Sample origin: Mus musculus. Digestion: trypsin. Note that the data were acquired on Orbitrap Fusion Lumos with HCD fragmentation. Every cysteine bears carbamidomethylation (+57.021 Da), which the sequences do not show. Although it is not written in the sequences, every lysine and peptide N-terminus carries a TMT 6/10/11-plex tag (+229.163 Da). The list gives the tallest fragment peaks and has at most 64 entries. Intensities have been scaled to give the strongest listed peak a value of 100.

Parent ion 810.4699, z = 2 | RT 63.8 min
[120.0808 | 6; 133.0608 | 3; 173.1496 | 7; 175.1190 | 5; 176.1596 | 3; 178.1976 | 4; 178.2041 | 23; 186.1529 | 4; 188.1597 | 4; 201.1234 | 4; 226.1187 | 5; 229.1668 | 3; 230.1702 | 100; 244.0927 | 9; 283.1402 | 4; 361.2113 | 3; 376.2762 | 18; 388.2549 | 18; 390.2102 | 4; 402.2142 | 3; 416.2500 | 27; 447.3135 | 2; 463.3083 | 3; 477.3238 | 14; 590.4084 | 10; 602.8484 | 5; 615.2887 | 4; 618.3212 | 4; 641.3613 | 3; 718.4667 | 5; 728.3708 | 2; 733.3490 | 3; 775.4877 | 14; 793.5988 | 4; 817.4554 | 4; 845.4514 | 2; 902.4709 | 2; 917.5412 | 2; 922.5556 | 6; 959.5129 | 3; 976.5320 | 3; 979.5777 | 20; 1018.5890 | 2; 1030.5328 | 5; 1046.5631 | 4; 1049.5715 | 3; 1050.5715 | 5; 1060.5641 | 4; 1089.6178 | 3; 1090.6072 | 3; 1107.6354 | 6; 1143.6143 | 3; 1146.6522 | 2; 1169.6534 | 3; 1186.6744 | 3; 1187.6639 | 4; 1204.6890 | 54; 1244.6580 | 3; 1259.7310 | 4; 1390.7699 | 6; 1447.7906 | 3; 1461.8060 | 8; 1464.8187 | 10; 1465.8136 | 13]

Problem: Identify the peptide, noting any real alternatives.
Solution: WPQGFGQLTK, 0.99

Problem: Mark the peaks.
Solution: 230.1702 -> cleaved tag | 1204.6890 -> y9 | 416.2500 -> b1 | 979.5777 -> y7 | 376.2762 -> y1 | 775.4877 -> y5 | 477.3238 -> y2 | 590.4084 -> y3 | 1107.6354 -> y8 | 922.5556 -> y6 | 120.0808 -> imm(F) | 226.1187 -> int PQ | 1030.5328 -> b7 | 718.4667 -> y4 | 602.8484 -> y9++ | 1187.6639 -> y9-NH3 | 817.4554 -> a5 | 283.1402 -> int PQG | 615.2887 -> int PQGFGQ | 1090.6072 -> y8-NH3 | 641.3613 -> b3 | 1143.6143 -> b8 | 1089.6178 -> y8-H2O | 1186.6744 -> y9-H2O | 1244.6580 -> b9 | 902.4709 -> b6 | 845.4514 -> b5